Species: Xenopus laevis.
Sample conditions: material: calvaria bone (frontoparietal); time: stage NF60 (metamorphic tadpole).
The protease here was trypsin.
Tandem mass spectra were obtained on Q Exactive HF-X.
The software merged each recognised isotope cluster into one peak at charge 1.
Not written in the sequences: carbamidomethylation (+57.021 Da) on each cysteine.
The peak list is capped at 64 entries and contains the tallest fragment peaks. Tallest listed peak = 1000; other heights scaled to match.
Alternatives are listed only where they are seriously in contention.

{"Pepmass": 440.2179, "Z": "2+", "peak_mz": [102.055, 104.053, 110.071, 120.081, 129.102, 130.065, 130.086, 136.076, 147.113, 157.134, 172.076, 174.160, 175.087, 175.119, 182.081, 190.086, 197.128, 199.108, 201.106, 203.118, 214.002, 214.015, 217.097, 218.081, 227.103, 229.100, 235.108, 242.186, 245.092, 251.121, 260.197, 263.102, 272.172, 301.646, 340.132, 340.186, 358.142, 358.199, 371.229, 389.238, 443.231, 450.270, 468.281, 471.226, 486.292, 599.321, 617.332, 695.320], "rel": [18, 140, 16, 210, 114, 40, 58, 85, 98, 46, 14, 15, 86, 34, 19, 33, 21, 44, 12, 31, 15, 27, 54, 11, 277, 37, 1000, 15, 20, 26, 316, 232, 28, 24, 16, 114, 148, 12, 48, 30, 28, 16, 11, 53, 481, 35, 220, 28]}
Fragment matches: 102.055 [imm. E], 104.053 [imm. M], 120.081 [imm. F], 129.102 [y_1-H2O], 130.086 [y_1-NH3], 147.113 [y_1], 199.108 [internal PE-CO], 201.106 [internal MP-CO], 227.103 [internal PE], 229.100 [internal MP], 235.108 [a_2], 242.186 [y_2-H2O], 245.092 [b_2-H2O], 260.197 [y_2], 263.102 [b_2], 340.132 [internal MPE-H2O], 340.186 [internal PEI], 358.142 [internal MPE], 371.229 [y_3-H2O], 389.238 [y_3], 468.281 [y_4-H2O], 471.226 [internal MPEI], 486.292 [y_4], 599.321 [y_5-H2O], 617.332 [y_5]
Proposed sequence: DFMPEIK [0.95]
Modified residues: none | Measured neutral mass: 878.421 Da | Order taken from the database: D1-F2